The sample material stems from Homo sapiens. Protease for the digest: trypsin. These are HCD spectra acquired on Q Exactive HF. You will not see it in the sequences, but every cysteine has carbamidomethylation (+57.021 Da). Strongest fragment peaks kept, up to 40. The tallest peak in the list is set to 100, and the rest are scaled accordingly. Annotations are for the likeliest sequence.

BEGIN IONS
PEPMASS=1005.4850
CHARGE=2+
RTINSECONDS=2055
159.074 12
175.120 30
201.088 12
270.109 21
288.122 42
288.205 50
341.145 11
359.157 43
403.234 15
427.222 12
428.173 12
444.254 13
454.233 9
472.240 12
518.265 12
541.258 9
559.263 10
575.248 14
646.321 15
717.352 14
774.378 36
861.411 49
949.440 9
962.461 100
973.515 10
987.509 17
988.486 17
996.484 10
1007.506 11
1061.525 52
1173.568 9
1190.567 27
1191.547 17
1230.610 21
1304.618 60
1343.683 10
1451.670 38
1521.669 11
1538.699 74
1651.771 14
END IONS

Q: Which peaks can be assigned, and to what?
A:
175.12: y1 +R
288.21: y2 +L
403.23: y3 +D
518.27: y4 +D
646.32: y5 +Q
717.35: y6 +A
774.38: y7 +G
861.41: y8 +S
962.46: y9 +T
1061.53: y10 +V
1190.57: y11 +E
1304.62: y12 +N
1451.67: y13 +F
1538.70: y14 +S
1651.77: y15 +L
159.07: b2 +AS
288.12: b3 +E
359.16: b4 +A
472.24: b5 +L
559.26: b6 +S
949.44: b9 +FNE
1521.67: y14-NH3
270.11: b3-H2O
341.15: b4-H2O
454.23: b5-H2O
541.26: b6-H2O
996.48: prec-H2O²⁺
201.09: EA internal

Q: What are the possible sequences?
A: {"ASEALSFNEVTSGAQDDLR": "99%"}

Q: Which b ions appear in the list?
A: b2, b3, b4, b5, b6 and b9.

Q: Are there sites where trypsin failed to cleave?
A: None were missed.

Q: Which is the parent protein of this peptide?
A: Mitochondrial inner membrane m-AAA protease component paraplegin (SPG7, Q9UQ90), residues 634 to 652.

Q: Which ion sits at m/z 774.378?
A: Assignment for m/z 774.378: y7, i.e. the last 7 residues (GAQDDLR), charge 1+.